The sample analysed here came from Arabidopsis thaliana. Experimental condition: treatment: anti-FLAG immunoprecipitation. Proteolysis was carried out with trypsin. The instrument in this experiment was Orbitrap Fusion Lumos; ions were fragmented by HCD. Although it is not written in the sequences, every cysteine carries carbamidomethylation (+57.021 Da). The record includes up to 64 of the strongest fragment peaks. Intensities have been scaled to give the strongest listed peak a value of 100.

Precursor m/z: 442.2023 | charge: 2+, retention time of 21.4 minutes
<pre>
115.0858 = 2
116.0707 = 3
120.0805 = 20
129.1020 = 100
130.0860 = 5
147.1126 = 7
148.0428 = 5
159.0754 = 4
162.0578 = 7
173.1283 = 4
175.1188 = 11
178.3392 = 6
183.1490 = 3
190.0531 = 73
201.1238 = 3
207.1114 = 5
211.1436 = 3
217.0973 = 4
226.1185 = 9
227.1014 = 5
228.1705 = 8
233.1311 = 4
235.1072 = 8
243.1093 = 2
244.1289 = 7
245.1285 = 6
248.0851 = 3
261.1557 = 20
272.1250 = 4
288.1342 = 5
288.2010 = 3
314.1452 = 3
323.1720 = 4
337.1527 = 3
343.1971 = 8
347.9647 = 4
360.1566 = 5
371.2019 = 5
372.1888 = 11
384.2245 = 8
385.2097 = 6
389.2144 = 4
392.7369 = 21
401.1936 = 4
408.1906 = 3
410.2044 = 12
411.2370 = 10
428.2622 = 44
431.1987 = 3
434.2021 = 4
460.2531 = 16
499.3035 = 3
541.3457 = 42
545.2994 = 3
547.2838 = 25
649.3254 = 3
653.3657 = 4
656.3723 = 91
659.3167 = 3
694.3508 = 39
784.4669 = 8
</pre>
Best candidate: [Acetyl]-M[Oxidation]FSAQNK, 0.99
Mods: acetylation on the N-terminus and oxidation on M1
Molecular formula: C37H58N10O13S
Monoisotopic mass: 882.3906 Da
Mass error: -0.6 ppm
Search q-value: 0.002
Observed mass: 882.390 Da
Annotation:
120.08: Imm-F
129.10: y1-H2O
130.09: y1-NH3
147.11: y1
162.06: a1
190.05: b1
244.13: y2-NH3
261.16: y2
314.15: int. AQN
360.16: b3-CH4SO
371.20: y3-H2O
372.19: y3-NH3
389.21: y3
410.20: precursor-CH4SO++
434.20: int. FSAQ
460.25: y4
547.28: y5
694.35: y6